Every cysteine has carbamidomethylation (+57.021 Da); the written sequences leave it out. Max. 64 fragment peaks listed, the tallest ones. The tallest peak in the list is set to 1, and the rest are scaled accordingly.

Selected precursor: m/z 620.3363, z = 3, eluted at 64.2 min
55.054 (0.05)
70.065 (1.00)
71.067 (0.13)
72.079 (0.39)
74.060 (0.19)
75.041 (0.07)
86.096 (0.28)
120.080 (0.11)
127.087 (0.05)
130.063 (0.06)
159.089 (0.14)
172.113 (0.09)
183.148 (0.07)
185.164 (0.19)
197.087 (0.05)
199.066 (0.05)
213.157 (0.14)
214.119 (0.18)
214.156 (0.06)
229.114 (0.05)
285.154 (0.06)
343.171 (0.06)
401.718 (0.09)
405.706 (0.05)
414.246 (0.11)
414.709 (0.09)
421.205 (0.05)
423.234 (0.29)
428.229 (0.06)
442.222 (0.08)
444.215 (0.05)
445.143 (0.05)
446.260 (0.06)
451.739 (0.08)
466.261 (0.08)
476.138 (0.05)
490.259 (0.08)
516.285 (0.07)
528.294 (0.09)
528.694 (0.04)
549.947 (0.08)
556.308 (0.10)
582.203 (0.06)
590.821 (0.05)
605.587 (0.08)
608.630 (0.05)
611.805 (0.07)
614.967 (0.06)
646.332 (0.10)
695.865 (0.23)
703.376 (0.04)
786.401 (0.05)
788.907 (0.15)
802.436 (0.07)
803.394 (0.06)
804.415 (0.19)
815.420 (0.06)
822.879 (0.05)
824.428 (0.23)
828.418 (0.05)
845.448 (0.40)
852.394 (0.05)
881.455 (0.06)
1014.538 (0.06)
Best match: LVVEDFTPLPSK(carb)GQTGK 0.25 or LVVEDFTPLPSKGQTGK(carb) 0.15
Fragment matches under the best match:
70.065 P immonium
845.448 y(8)
72.079 V immonium
423.234 y(8)^2+
86.096 L/I immonium
74.060 y(1)^2+
185.164 a(2)
804.415 b(7)
213.157 b(2)
71.067 P immonium isotope
120.080 F immonium
556.308 b(5)
528.294 y(10)^2+
414.709 y(8)-NH3^2+
490.259 y(5)
815.420 y(15)-NH3^2+
1014.538 b(9)
828.418 y(8)-NH3
786.401 b(7)-H2O
703.376 b(6)

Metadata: Species: Morus alba. Morus alba cell suspension cultures were elicited with methyl-beta-cyclodextrin plus methyl jasmonate to study stilbene biosynthesis. Elicited and control cultures were sampled over a time course, and label-free proteomics was run at 24, 48 and 72 hours alongside RNA-seq used to reannotate the genome. Sample conditions: material: suspension culture cells; extract: total protein, phenol extraction, tryptic digest. Digest: trypsin. Spectra from 6550 iFunnel Q-TOF LC/MS, fragmentation method CID.